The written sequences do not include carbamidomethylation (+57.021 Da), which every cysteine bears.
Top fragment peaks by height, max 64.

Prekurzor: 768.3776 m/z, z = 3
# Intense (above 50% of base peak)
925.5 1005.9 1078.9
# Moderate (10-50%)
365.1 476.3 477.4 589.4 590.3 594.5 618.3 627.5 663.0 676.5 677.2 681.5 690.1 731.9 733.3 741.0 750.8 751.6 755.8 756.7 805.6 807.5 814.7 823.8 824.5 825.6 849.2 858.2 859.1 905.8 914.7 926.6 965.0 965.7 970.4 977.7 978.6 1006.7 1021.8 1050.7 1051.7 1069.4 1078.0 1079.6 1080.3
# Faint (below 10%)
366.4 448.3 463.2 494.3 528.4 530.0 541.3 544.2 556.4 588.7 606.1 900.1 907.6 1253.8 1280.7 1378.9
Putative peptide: VYNVLSFGAVGDGVTDDTQAFK [strong, 90%]
PTMs: none | Formula: C103H155N25O35 | Calculated monoisotopic mass: 2302.1117 Da | Precursor mass error: -0.3 ppm | Backbone bonds with an ion: 10 of 21 | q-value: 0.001 | Observed mass: 2302.111 Da
Peak assignments: 448.3: a4; 541.3: y10^2; 589.4: b5; 594.5: y5; 627.5: y12^2; 676.5: b6; 690.1: b14^2; 805.6: y16-H2O^2 or b7-H2O; 807.5: y7-NH3; 814.7: y16^2; 824.5: y7; 849.2: y17-H2O^2; 858.2: y17^2; 905.8: b18^2 or y18-H2O^2; 914.7: y18^2; 925.5: y8; 926.6: y8 13C; 1005.9: b20^2; 1050.7: b10; 1051.7: b10 13C; 1078.9: b21^2; 1253.8: y12; 1378.9: b14

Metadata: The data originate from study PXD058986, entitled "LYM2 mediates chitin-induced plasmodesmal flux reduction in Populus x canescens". The biological source of the sample is Populus tremula x Populus alba. Conditions of this sample: strain: INRA 717-1B4; material: leaf; extract: chitin bead affinity pull-down, SDS-PAGE gel slice in-gel tryptic digest. Peptides were generated by digestion with trypsin. Data acquired on LTQ Orbitrap Velos. The fragment scans are low resolution (about ±0.5 m/z).